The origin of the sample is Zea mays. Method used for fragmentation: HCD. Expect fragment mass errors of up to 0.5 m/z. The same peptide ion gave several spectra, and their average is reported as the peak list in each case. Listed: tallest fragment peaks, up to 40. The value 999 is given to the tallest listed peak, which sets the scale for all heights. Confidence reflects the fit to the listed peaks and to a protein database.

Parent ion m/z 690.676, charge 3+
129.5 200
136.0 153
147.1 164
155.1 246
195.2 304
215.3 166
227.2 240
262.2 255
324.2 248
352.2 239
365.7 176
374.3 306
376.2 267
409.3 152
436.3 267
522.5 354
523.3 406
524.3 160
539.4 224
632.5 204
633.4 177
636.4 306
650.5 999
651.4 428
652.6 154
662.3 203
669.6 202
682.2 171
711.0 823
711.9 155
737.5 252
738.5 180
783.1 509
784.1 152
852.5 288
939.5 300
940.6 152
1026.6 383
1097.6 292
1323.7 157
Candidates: {"TLHGLQPPEASSN[Deamidated]TLFNDK": "99%"}
Mods: deamidation on N13
Formula: C90H140N24O32
Cleavages seen: 16 of 18
Fragment ions: [(650.5, "b6+"), (711.0, "y13++"), (651.4, "b6+ 13C"), (523.3, "y4+"), (1026.6, "y9+"), (522.5, "b5+"), (374.3, "b7++"), (636.4, "y5+"), (939.5, "y8+"), (1097.6, "y10+"), (852.5, "y7+"), (376.2, "y3+"), (262.2, "y2+"), (737.5, "y6+"), (324.2, "a3+"), (352.2, "b3+"), (632.5, "b6-H2O+"), (662.3, "y12++"), (215.3, "b2+"), (147.1, "y1+"), (524.3, "y4+ 13C"), (1323.7, "y12+"), (409.3, "b4+"), (940.6, "y8+ 13C")]